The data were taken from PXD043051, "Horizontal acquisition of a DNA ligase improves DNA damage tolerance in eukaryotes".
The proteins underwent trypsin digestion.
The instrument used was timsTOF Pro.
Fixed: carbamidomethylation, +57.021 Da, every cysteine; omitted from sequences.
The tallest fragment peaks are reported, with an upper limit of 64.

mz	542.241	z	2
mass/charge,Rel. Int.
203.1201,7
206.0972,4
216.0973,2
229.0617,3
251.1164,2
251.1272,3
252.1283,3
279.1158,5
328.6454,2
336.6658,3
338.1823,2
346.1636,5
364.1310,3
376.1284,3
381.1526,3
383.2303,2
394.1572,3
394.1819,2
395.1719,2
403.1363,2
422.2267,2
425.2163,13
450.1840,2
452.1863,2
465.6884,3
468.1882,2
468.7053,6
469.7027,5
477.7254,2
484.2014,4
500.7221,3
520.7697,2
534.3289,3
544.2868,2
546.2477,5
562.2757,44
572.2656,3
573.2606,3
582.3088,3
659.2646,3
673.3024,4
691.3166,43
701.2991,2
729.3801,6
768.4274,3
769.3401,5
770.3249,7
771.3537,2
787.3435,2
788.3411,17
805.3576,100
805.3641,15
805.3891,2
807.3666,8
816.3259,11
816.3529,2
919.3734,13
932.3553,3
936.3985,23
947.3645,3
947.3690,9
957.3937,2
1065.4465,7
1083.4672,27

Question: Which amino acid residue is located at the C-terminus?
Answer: That is arginine (R).

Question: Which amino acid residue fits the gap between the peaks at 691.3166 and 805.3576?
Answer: The gap comes to 114.0410. The residue that fits is asparagine (N), residue mass 114.0429.

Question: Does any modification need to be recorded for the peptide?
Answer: No, there is none to report.

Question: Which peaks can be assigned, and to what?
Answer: y2 338.1823, y3 425.2163, y4 562.2757, y5 691.3166, y5++ 346.1636, y6 805.3576, y7 936.3985, y7++ 468.7053, b2 279.1158, b5 659.2646, y5-H2O 673.3024, y6-H2O 787.3435, y6-NH3 788.3411, y6-H2O++ 394.1819, y7-NH3 919.3734, b3-NH3 376.1284, a2 251.1164, prec 1083.4672, internal NEH 381.1526, internal NEHS 468.1882

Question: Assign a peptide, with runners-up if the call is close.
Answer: FMNEHSYR
Confidence: 0.99
Not ruled out: none in contention

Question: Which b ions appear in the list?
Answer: b2 and b5.

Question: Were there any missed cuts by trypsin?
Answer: It has none.

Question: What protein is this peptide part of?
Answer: SHSP domain-containing protein (EDS130_LOCUS17915, A0A814KV80, Adineta ricciae), residues 426 to 433 (shared; other genes: 2).